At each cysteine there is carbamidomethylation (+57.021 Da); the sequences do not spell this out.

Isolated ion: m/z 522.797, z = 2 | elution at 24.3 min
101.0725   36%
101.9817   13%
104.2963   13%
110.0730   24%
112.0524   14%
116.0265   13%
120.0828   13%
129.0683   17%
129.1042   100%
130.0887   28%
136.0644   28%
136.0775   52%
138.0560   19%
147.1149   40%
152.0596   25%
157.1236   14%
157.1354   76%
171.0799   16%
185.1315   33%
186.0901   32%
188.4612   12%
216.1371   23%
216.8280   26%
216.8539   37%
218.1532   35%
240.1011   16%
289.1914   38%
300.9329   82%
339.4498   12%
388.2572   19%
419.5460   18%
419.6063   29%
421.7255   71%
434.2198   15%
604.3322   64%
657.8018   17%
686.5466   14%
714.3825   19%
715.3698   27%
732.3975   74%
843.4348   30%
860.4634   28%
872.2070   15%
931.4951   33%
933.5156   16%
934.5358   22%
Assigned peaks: y1+ 147.1149, y2+ 218.1532, y3+ 289.1914, y4+ 388.2572, y6+ 604.3322, y7+ 732.3975, y8+ 860.4634, y9+ 931.4951, b2+ 185.1315, y1-H2O+ 129.1042, y1-NH3+ 130.0887, y7-H2O+ 714.3825, y7-NH3+ 715.3698, y8-NH3+ 843.4348, y8-H2O++ 421.7255, a2+ 157.1354, immonium Q 101.0725
Proposed sequence: LAQQSEVAAK 99%
Mods: none
Backbone bonds with an ion: 8 of 9
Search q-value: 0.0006
Protein match: DNA-binding response regulator (CKN69_10505, A0A7Z8G3W3)
Protein's organism: Carnobacterium divergens
Order not fixed by the main ion series: S5-E6

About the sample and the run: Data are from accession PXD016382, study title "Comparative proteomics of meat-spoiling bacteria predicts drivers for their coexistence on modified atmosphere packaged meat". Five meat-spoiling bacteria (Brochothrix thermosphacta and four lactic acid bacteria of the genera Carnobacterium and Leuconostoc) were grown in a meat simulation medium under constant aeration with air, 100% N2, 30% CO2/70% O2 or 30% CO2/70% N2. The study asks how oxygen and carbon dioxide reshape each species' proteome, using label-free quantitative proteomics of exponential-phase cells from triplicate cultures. The digestion used trypsin. Tandem mass spectra were obtained on Q Exactive HF-X by means of HCD fragmentation.